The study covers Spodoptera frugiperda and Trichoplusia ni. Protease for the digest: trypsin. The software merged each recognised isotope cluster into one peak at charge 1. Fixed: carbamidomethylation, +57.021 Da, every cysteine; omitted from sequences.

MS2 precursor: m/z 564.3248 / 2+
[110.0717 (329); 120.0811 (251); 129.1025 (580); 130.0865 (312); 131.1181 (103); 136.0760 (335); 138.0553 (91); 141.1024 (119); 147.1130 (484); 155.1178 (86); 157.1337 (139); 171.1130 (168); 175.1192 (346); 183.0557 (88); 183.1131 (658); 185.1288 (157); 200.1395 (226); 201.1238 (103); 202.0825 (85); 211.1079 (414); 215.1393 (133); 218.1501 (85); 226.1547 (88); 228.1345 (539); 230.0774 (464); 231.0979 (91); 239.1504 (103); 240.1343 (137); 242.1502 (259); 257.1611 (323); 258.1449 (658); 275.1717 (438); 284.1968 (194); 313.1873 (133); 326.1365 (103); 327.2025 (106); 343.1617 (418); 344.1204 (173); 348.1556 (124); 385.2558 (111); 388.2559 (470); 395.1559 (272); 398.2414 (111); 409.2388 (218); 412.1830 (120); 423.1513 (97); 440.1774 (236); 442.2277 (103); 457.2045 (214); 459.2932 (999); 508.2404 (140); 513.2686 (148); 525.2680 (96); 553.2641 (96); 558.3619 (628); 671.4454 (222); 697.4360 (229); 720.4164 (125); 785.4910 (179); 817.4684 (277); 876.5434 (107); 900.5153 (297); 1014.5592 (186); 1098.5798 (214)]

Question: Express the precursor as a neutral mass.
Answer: First m/z − 1.00728, then × 2: 1126.635 Da.

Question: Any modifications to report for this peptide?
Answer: No, none to report.

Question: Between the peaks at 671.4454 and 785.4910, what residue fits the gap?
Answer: Peak-to-peak difference 114.0456; matches asparagine (N), residue mass 114.0429.

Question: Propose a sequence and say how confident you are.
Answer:
1) LNDNLVALQK | high

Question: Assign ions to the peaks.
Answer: 129.10 y1-H2O, 130.09 y1-NH3, 147.11 y1, 157.13 int AL-CO, 171.11 int VA, 185.13 int AL, 200.14 a2, 202.08 int ND-CO, 211.11 b2-NH3, 228.13 b2, 230.08 int ND, 242.15 int LQ, 257.16 y2-H2O, 258.14 y2-NH3, 275.17 y2, 284.20 int LVA, 313.19 int ALQ, 326.14 b3-NH3, 327.20 int NLV, 343.16 b3, 344.12 int NDN, 388.26 y3, 398.24 int NLVA, 440.18 b4-NH3, 442.23 int DNLV, 457.20 b4, 459.29 y4, 553.26 b5-NH3, 558.36 y5, 671.45 y6, 785.49 y7, 900.52 y8, 1014.56 y9

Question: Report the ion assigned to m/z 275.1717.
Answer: The identity of the m/z 275.1717 peak is y2: the last 2 residues (QK), charge 1+.